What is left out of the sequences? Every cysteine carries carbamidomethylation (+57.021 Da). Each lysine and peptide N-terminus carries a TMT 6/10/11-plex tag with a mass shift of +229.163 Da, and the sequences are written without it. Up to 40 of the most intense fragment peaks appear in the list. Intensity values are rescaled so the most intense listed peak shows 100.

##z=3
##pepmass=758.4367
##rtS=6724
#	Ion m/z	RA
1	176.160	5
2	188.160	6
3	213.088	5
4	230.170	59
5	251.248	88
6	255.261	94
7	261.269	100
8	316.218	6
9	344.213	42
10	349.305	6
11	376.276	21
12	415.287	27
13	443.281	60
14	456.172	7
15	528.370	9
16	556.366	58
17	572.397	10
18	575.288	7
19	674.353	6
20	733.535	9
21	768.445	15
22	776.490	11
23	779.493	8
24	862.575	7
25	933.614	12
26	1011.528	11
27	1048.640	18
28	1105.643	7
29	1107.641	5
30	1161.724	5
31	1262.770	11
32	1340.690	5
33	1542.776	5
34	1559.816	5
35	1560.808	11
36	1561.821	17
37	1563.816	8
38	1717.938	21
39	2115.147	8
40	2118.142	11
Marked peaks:
376.276 y1
733.535 y2
862.575 y3
933.614 y4
1048.640 y5
1161.724 y6
1262.770 y7
1717.938 y11
344.213 b1
443.281 b2
556.366 b3
768.445 b5
1011.528 b7
1340.690 b10
316.218 a1
415.287 a2
528.370 a3
213.088 int PD
456.172 int PDQD
230.170 intact tag
Top hit: NVLPDQDTLDAEKK
How sure: 0.99
Calculated monoisotopic mass: 2272.2883 Da; Share of listed intensity explained: 49%; Protein: Thymosin beta (MGAL_10B004180, A0A8B6DFA7); Organism: Mytilus galloprovincialis

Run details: The material is from Mytilus galloprovincialis. Conditions of this sample: run type: fraction series; material: gills; mixed conditions: control, solvent control (acetone) and TDCPP 10 µg/L at 7 and 28 days; extract: high pH reversed-phase peptide fraction; fraction: fraction 4. The enzyme used for digestion was trypsin. The data come from LTQ Orbitrap Elite.